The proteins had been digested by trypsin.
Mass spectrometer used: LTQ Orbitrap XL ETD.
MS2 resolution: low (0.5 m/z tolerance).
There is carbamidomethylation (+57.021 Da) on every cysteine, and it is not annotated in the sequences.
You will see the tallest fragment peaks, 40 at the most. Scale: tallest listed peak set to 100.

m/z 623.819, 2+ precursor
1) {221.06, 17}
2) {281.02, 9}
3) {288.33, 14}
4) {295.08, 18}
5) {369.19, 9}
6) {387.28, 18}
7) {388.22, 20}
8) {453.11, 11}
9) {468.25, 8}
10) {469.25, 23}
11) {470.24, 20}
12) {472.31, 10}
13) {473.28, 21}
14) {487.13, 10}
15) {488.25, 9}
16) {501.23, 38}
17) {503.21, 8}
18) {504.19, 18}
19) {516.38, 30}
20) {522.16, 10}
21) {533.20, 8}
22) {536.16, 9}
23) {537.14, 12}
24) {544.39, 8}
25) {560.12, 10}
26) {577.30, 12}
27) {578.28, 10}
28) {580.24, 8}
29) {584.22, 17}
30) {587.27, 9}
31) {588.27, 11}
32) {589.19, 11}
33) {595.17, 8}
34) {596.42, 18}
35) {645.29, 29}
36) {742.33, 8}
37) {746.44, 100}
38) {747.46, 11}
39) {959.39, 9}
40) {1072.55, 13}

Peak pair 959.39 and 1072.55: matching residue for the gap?
Difference 113.16, in line with leucine or isoleucine (L/I) (residue mass 113.08).

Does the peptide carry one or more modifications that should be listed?
Yes (cyclisation to pyroglutamate on the N-terminus).

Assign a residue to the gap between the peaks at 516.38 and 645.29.
Observed difference: 128.91. Matching residue: glutamate (E). Residue mass: 129.04.

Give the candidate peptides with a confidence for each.
[-17.0265]-QFEITEEVLR
Match confidence: 99%

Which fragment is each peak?
ion	m/z
y2+	288.33
y3+	387.28
b3+	388.22
a4+	473.28
b4+	501.23
y4+	516.38
b5-H2O+	584.22
y5+	645.29
y6+	746.44
y6+ isotope	747.46
b8+	959.39
b9+	1072.55

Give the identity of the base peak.
The signal at m/z 746.44 corresponds to y6+, namely the last 6 residues (TEEVLR), charge 1+.

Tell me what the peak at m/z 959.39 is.
The ion observed at m/z 959.39 is b8+. It represents the first 8 residues (QFEITEEV), charge 1+.

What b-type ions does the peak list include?
b3, b4, b8 and b9.

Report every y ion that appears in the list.
y2, y3, y4, y5 and y6.